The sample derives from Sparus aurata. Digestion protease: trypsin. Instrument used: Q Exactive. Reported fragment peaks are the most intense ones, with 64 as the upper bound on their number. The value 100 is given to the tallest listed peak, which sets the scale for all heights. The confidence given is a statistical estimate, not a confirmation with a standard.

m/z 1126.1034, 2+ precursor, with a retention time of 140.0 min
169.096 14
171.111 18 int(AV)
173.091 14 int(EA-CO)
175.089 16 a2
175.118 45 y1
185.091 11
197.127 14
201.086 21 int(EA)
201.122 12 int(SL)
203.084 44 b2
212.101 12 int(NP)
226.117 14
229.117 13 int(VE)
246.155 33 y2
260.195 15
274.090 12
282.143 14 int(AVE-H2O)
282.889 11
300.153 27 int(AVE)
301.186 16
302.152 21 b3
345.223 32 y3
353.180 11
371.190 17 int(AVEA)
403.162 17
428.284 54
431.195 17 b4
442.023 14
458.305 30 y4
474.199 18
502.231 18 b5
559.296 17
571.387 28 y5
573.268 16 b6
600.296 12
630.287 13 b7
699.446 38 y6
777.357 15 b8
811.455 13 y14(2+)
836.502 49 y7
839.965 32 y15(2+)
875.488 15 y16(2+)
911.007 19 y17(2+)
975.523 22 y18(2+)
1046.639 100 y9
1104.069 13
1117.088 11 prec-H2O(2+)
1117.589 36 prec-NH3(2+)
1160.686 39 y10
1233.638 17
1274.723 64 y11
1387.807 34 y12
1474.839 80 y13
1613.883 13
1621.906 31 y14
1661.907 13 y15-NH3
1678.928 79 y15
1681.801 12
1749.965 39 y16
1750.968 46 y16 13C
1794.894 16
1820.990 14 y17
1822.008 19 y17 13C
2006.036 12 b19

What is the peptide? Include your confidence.
MAVEAAGFSLNNPLHQIIVAR - almost certain

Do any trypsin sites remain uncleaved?
None present.

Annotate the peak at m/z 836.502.
m/z 836.502 is labelled y7, which refers to the last 7 residues (HQIIVAR), charge 1+.

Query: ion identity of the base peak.
It is y9 at m/z 1046.639: the last 9 residues (PLHQIIVAR), charge 1+.